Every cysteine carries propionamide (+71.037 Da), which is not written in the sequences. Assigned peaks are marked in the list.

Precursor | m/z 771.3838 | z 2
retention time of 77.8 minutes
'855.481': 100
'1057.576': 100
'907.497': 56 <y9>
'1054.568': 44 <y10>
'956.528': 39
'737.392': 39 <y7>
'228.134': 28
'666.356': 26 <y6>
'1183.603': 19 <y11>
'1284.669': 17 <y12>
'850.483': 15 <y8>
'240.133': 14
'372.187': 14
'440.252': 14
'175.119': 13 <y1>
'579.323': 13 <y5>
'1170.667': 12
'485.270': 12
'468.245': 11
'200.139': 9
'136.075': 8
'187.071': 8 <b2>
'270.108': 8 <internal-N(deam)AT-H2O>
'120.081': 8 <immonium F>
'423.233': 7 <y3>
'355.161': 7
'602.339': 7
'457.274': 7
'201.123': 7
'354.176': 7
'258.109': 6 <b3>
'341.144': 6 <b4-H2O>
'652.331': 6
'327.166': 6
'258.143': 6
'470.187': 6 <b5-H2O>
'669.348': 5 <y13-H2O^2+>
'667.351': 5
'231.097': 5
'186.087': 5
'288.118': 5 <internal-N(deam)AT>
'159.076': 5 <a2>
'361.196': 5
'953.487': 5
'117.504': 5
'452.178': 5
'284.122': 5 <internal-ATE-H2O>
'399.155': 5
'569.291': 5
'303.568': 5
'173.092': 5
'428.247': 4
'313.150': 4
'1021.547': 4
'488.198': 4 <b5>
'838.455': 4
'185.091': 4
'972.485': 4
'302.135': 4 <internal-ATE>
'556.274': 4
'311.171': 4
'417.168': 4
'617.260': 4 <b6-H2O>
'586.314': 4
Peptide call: AN(deam)ATEFGLASGVFTR (high)
Mods: deamidation on N2 | Chemical formula: C68H104N18O23 | Theoretical neutral mass: 1540.7522 Da | Error: +0.6 ppm | Share of listed intensity explained: 39% | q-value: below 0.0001 | Protein match: 10-formyltetrahydrofolate dehydrogenase (ALDH1L1, E1BMG9) | Position in protein: 827-841 | Precursor neutral mass: 1540.753 Da

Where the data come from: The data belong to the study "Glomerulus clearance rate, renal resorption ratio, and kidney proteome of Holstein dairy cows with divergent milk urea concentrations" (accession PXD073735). Sample from Bos taurus. The digesting enzyme was trypsin. Instrument = Q Exactive HF.